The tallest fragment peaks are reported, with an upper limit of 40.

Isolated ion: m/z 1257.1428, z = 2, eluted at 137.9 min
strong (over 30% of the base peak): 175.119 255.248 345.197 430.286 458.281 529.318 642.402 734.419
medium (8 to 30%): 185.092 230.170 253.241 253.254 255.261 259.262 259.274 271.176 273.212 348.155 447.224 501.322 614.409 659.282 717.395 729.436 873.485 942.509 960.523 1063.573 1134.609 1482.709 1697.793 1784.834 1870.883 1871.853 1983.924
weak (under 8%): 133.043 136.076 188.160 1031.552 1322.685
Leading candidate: [TMT6plex]-DIALSSGSAC[Carbamidomethyl]TSASLEPSYVLR
Estimated confidence: 99%
Monoisotopic mass: 2512.2682 Da
Precursor error: +1.1 ppm
Intensity explained: 72%
Backbone bonds with an ion: 14 of 21
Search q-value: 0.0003
From protein: Cysteine desulfurase (MGAL_10B085461, A0A8B6GZT3)
Residues: 375-396
Neutral mass: 2512.271 Da
Order not fixed by the main ion series: T11-S12, S14-E16, P17-L21
Peak identities: Imm-C(cam) at 133.043, Imm-Y at 136.076, y1 at 175.119, internal PS at 185.092, intact tag at 230.170, y2-NH3 at 271.176, b1 at 345.197, internal PSY at 348.155, a2 at 430.286, internal PSYV at 447.224, b2 at 458.281, a3 at 501.322, b3 at 529.318, a4 at 614.409, b4 at 642.402, y6-NH3 at 717.395, b5 at 729.436, y6 at 734.419, b7 at 873.485, b8-H2O at 942.509, b8 at 960.523, b9 at 1031.552, y9 at 1063.573, y10 at 1134.609, y12 at 1322.685, y13 at 1482.709, y16 at 1697.793, y17 at 1784.834, y18 at 1871.853

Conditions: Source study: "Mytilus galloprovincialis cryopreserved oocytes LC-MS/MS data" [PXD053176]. In terms of species, the sample is from Mytilus galloprovincialis. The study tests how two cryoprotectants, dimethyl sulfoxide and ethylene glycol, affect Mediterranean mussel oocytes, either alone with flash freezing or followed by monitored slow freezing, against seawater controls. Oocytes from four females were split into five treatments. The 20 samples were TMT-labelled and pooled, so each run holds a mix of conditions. Sample conditions: material: oocytes; multiplexed conditions: seawater control, DMSO 1.5 M, ethylene glycol 1.5 M, each cryoprotectant with flash freezing or monitored slow freezing; fraction: 4. Protease used: trypsin. The instrument was LTQ Orbitrap Elite.